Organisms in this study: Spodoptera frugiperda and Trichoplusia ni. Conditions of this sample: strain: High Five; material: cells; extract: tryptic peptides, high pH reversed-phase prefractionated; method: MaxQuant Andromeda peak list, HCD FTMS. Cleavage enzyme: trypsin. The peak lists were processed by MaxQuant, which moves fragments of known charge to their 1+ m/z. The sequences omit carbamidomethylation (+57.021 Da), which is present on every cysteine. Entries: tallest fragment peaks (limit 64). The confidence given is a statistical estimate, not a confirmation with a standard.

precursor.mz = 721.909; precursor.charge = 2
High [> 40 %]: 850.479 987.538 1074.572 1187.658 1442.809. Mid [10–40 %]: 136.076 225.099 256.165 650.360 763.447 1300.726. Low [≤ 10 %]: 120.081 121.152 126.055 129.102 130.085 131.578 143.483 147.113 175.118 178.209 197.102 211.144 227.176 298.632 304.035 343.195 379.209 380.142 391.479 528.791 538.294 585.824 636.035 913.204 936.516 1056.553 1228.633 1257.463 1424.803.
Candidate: AAILSHSISALFGR
How sure: very high, 99%
PTMs: none
Chemical formula: C65H107N19O18
Intensity explained: 84%
Bond coverage: 9 of 13
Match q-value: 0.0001
Precursor neutral mass: 1441.803 Da
Residues whose order the peaks leave open: S9-L11, F12-G13
Fragment matches: 1442.809 = precursor, 1074.572 = y10, 850.479 = y8, 987.538 = y9, 1187.658 = y11, 256.165 = b3, 763.447 = y7, 1300.726 = y12, 650.360 = y6, 225.099 = int(SH), 120.081 = immonium F, 1056.553 = y10-H2O, 379.209 = y3, 227.176 = int(IL), 197.102 = int(SH-CO), 175.118 = y1